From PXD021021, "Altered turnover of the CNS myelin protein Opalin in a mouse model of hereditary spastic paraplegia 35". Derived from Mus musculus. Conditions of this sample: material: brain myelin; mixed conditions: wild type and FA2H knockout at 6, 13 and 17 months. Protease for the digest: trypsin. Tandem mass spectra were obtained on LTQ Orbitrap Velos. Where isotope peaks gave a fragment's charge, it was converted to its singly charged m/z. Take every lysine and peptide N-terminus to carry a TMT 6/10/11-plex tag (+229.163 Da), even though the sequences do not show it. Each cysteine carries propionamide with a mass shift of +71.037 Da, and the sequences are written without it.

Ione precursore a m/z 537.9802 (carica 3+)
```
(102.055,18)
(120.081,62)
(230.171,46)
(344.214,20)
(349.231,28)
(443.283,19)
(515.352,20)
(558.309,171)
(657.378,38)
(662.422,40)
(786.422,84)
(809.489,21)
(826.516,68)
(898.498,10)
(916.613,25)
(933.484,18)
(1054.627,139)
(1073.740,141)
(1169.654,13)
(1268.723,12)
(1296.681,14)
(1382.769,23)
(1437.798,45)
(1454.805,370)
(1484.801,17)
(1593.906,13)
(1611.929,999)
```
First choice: NVDVEFFKR [confident, 99%]
Mods: only the fixed ones | Formula: C69[13C]8H120N16[15N]2O19 | Monoisotopic mass: 1610.9186 Da | Explained intensity: 72% | Cleavages seen: 6 of 8 | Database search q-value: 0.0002 | From protein: Microtubule-associated protein 1B (Map1b, P14873) | Species: Mus musculus | Observed mass: 1610.919 Da
Peak assignments: 102.055 (immonium E), 120.081 (immonium F), 230.171 (cleaved tag), 344.214 (b(1)), 443.283 (b(2)), 515.352 (y(2)-17), 558.309 (b(3)), 657.378 (b(4)), 662.422 (y(3)-17), 786.422 (b(5)), 809.489 (y(4)-17), 826.516 (y(4)), 933.484 (b(6)), 1054.627 (y(6)), 1169.654 (y(7)), 1268.723 (y(8)), 1611.929 (precursor)